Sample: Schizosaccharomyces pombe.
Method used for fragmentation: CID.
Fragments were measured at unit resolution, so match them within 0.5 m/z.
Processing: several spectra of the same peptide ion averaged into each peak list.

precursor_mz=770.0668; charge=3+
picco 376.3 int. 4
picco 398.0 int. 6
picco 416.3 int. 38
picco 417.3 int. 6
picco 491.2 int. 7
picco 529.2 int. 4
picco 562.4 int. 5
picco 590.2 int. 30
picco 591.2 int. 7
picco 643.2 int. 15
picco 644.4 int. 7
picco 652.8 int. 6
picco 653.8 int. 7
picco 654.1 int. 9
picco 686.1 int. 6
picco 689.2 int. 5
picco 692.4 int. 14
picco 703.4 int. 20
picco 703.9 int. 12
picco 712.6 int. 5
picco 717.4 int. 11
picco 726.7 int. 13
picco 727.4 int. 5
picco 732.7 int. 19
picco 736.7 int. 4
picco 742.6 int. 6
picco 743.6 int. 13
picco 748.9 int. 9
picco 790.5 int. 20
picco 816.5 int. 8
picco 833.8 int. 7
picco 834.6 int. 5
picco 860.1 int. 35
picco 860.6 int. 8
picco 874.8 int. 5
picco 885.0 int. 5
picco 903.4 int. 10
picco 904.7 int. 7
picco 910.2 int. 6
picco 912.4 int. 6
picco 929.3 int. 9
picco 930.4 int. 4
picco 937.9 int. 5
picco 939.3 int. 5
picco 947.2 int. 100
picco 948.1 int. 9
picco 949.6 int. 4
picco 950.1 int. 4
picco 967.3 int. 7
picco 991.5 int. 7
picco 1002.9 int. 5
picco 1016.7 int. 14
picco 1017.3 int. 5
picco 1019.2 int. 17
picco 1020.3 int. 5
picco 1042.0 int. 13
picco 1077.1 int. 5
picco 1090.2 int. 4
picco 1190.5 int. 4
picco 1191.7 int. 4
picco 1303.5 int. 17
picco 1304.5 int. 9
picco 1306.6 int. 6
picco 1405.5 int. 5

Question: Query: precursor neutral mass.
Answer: Applying (m/z − 1.00728) × 3 yields 2307.179 Da.

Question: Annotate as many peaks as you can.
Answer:
376.3 → b3
416.3 → y4
417.3 → y4 13C
491.2 → b4
529.2 → y5
590.2 → b5
591.2 → b5 13C
643.2 → y6
654.1 → b12 2+
703.4 → b13 2+
790.5 → y7
860.1 → y16 2+
903.4 → y8
947.2 → b17 2+
1016.7 → y19 2+
1306.6 → b12
1405.5 → b13

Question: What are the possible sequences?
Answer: YIVDVPFDGTQAVLFNIPDGK
Est. probability: 99%

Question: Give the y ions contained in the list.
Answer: y4, y5, y6, y7, y8, y16 and y19.

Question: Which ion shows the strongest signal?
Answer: The identity of the m/z 947.2 peak is b17 2+: the first 17 residues (YIVDVPFDGTQAVLFNI), charge 2+.

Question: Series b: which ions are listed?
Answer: b3, b4, b5, b12, b13 and b17.

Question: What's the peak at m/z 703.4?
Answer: Assignment for m/z 703.4: b13 2+, i.e. the first 13 residues (YIVDVPFDGTQAV), charge 2+.